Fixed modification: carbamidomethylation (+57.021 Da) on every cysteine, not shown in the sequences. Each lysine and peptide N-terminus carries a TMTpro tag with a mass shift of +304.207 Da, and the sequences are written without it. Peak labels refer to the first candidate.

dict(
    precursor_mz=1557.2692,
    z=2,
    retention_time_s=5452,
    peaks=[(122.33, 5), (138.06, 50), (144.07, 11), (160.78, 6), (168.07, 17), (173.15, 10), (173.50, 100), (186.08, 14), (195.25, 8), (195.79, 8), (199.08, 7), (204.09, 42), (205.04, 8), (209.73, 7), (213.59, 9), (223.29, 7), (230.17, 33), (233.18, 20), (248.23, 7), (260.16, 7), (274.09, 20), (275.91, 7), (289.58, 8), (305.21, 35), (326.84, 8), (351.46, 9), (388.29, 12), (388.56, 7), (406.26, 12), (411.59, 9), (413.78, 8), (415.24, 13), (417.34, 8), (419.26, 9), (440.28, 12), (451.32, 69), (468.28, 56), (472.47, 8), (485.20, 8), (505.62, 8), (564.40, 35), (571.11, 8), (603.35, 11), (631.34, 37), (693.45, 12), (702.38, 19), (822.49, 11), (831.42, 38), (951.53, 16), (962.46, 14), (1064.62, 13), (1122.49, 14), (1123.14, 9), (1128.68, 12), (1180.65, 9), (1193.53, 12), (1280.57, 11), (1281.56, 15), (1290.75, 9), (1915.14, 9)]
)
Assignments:
mz,ion
451.32,y1
468.28,b1
831.42,b4
631.34,b2
305.21,cleaved tag
564.40,y2
702.38,b3
951.53,y5
1281.56,b8 isotope
1122.49,b6
962.46,b5
1064.62,y6
693.45,y3
1193.53,b7
440.28,a1
822.49,y4
1280.57,b8
603.35,a2
485.20,internal PGQSD
Sequence: YYAEMCASPGQSDTALLEEELK (0.99)
Formula: C123[13C]14H215N27[15N]4O46S2; Explained intensity: 43%; Cleavages seen: 14 of 21; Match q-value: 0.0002; Observed mass: 3112.524 Da; Stretches of unproven order: P9-L16

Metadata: The sample comes from Rattus norvegicus. Peptides were generated by digestion with trypsin. The instrument was Orbitrap Fusion, and the fragmentation method was HCD.